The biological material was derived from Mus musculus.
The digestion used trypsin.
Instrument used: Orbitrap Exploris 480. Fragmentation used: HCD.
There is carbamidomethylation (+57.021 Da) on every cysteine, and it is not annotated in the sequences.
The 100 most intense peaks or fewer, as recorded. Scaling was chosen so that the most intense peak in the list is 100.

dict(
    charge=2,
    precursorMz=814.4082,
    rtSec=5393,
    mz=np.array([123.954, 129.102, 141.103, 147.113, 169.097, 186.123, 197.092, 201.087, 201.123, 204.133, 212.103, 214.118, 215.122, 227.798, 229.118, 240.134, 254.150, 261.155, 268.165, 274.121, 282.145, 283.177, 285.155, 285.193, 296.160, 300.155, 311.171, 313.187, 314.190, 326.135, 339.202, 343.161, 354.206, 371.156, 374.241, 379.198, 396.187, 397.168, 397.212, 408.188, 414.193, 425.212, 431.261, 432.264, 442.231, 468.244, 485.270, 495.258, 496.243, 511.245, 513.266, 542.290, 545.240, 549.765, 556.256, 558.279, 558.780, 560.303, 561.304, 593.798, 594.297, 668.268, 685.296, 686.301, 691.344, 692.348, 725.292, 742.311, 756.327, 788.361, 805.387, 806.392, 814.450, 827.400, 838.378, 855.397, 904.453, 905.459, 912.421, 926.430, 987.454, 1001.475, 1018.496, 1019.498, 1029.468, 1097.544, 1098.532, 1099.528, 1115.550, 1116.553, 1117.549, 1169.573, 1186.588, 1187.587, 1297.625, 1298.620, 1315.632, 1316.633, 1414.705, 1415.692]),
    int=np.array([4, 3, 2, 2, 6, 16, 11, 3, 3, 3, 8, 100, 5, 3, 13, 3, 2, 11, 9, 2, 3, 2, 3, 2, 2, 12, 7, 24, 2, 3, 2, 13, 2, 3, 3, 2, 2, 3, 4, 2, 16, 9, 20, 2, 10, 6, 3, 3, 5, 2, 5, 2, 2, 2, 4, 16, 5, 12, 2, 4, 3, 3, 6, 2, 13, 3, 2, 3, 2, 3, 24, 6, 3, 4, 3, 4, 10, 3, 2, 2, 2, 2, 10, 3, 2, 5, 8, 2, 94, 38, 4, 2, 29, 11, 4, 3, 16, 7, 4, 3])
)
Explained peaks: 147.113 is y1 +K | 204.133 is y2 +G | 261.155 is y3 +G | 374.241 is y4 +L | 431.261 is y5 +G | 560.303 is y6 +E | 691.344 is y7 +M | 805.387 is y8 +N | 904.453 is y9 +V | 1018.496 is y10 +N | 1115.550 is y11 +P | 558.279 is y11^2+ | 1186.588 is y12 +A | 593.798 is y12^2+ | 1315.632 is y13 +E | 1414.705 is y14 +V | 214.118 is b2 +VN | 313.187 is b3 +V | 442.231 is b4 +E | 513.266 is b5 +A | 129.102 is y1-H2O | 542.290 is y6-H2O | 788.361 is y8-NH3 | 1001.475 is y10-NH3 | 1097.544 is y11-H2O | 1098.532 is y11-NH3 | 549.765 is y11-NH3^2+ | 1297.625 is y13-H2O | 197.092 is b2-NH3 | 296.160 is b3-NH3 | 495.258 is b5-H2O | 496.243 is b5-NH3 | 186.123 is a2 | 285.193 is a3 | 485.270 is a5 | 141.103 is internal AP-CO | 169.097 is internal AP | 201.087 is internal EA | 201.123 is internal VE-CO | 212.103 is internal PN | 229.118 is internal VE | 282.145 is internal VEA-H2O | 285.155 is internal GLGG | 300.155 is internal VEA | 311.171 is internal PNV | 343.161 is internal NVE | 425.212 is internal PNVN | 556.256 is internal PNVNM | 685.296 is internal PNVNME | 215.122 is b2 13C | 314.190 is b3 13C | 432.264 is y5 13C | 558.780 is y11^2+ 13C | 561.304 is y6 13C | 594.297 is y12^2+ 13C | 686.301 is internal PNVNME 13C | 692.348 is y7 13C | 806.392 is y8 13C | 905.459 is y9 13C | 1019.498 is y10 13C | 1099.528 is y11-NH3 13C | 1116.553 is y11 13C | 1117.549 is y11 13C2 | 1187.587 is y12 13C | 1298.620 is y13-H2O 13C | 1316.633 is y13 13C
Candidates:
#1 VNVEAPNVNMEGLGGK	99%
Molecular formula: C68H114N20O24S
Precursor error: -1.0 ppm
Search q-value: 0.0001
Protein: AHNAK nucleoprotein (Ahnak, E9Q616)
Organism: Mus musculus